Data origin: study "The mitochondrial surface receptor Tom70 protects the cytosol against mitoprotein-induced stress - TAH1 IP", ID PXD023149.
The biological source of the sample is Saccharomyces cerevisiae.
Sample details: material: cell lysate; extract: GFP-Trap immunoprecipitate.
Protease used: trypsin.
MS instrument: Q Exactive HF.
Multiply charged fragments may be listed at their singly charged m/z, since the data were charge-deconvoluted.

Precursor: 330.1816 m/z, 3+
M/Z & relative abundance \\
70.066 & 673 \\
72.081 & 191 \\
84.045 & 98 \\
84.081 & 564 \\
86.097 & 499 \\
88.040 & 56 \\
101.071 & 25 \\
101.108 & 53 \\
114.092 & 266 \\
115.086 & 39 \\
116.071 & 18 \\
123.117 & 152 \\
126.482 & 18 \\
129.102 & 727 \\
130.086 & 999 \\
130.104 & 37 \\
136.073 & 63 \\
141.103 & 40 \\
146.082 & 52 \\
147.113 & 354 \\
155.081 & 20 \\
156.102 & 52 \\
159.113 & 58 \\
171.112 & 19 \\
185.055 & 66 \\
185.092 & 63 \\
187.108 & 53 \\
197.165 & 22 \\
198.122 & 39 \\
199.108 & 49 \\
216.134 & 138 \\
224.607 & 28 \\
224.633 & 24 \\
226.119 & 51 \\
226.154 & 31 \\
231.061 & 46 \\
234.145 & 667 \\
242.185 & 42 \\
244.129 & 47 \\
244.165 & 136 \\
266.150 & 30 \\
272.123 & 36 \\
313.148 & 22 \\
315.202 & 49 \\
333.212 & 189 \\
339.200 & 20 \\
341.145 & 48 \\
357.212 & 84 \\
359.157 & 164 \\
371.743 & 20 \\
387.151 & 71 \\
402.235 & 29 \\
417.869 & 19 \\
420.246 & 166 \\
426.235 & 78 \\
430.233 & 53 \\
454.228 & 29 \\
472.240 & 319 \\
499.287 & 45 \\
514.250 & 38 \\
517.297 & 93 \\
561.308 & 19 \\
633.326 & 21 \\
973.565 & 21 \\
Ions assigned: 147.11 y1 +K, 234.15 y2 +S, 333.21 y3 +V, 420.25 y4 +S, 517.30 y5 +P, 242.19 b2 +LK, 357.21 b3 +D, 472.24 b4 +D, 129.10 y1-H2O, 130.09 y1-NH3, 216.13 y2-H2O, 315.20 y3-H2O, 402.24 y4-H2O, 499.29 y5-H2O, 339.20 b3-H2O, 454.23 b4-H2O, 159.11 internal-SV-CO, 185.09 internal-PS, 187.11 internal-SV, 231.06 internal-DD, 244.13 internal-KD, 359.16 internal-KDD, 70.07 imm(P), 72.08 imm(V), 84.08 imm(K-NH3), 86.10 imm(L/I), 88.04 imm(D), 101.11 imm(K), 130.10 y1-H2O 13C
First choice: LKDDPSVSK
ID confidence: 99%
Could also be: none
Modifications: none | Monoisotopic mass: 987.5237 Da | Precursor error: -0.7 ppm | Matched intensity: 78% | Backbone bonds with an ion: 7 of 8 | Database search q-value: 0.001 | Observed mass: 987.523 Da | Peptide ends: one end was not made by the enzyme | Order not fixed by the main ion series: L1-K2